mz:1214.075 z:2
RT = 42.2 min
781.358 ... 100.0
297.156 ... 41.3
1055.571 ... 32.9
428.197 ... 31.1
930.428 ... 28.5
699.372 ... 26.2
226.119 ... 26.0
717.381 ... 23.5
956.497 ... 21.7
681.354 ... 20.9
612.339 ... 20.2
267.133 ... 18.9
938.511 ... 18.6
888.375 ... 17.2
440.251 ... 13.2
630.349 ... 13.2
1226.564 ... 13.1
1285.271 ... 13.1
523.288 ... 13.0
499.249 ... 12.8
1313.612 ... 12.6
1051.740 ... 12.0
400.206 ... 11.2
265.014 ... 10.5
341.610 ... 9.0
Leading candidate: SLITSGASPAAVTTMEEPQAMSTF, 0.90
Elemental formula: C103H167N25O38S2
Monoisotopic mass: 2426.1345 Da
Intensity explained: 69%
Protein's organism: Ferrimicrobium acidiphilum
Specificity: one end was not made by the enzyme
Fragment assignments:
int PQ: 226.119
y2: 267.133
int PQA: 297.156
int PQAM: 428.197
int PAAVT: 440.251
b7-H2O: 612.339
b7: 630.349
b8-H2O: 699.372
b8: 717.381
y7: 781.358
b11-H2O: 938.511
b11: 956.497
b12: 1055.571

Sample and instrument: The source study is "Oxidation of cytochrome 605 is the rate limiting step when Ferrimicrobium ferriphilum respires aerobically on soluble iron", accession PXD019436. The sample originates from Ferrimicrobium acidiphilum DSM 19497. Recorded for this sample: strain: DSM 19497; material: cells. Proteins were digested with trypsin. Tandem mass spectra were obtained on Orbitrap Fusion by means of HCD fragmentation.